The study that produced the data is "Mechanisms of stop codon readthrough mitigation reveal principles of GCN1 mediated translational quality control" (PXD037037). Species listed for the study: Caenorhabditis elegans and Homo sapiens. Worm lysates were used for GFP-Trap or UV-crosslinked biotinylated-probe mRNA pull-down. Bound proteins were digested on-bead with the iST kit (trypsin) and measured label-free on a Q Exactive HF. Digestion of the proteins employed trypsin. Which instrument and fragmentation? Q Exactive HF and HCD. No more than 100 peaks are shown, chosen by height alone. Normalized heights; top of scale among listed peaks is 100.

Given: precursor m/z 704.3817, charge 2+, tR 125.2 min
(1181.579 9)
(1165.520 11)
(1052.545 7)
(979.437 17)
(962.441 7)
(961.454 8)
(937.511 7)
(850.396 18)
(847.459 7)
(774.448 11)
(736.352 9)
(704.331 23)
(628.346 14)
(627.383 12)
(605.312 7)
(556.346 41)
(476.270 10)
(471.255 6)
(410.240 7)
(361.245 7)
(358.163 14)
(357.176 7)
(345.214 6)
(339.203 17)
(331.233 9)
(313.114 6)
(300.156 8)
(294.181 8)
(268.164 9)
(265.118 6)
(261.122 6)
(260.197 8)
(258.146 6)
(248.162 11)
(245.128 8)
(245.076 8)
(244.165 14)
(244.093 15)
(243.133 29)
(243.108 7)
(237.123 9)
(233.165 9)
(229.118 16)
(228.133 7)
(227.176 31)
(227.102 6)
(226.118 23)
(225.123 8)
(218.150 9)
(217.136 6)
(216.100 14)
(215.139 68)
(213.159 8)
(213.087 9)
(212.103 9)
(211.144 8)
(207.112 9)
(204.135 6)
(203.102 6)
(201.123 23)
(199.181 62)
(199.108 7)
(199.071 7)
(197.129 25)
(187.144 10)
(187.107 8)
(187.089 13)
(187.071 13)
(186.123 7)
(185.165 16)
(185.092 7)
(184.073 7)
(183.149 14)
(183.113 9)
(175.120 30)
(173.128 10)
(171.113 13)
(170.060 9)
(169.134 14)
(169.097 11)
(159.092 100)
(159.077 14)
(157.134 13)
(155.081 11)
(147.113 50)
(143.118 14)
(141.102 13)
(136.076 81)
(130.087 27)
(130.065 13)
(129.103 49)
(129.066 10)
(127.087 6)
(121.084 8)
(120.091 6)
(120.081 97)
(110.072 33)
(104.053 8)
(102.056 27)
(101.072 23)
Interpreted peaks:
147.113 y1 +K
218.150 y2 +A
331.233 y3 +I
556.346 y5 +PQ
627.383 y6 +A
774.448 y7 +F
937.511 y8 +Y
1052.545 y9 +D
1181.579 y10 +E
227.176 b2 +IL
129.103 y1-18
130.087 y1-17
201.123 y2-17
199.181 a2
339.203 int(PQI)
358.163 int(LED)
410.240 int(APQI)
101.072 Imm-Q
102.056 Imm-E
120.081 Imm-F
136.076 Imm-Y
121.084 Imm-F 13C
First choice: ILEDYFAPQIAK
Est. probability: 99%
Modified residues: none
Chemical formula: C67H102N14O19
Monoisotopic mass: 1406.7446 Da
Precursor mass error: +3.0 ppm
Backbone bonds with an ion: 9 of 11
From protein: Long-chain-fatty-acid--CoA ligase (acs-3, O44560)
Organism: Caenorhabditis elegans
Order not shown by the fragments: P8-Q9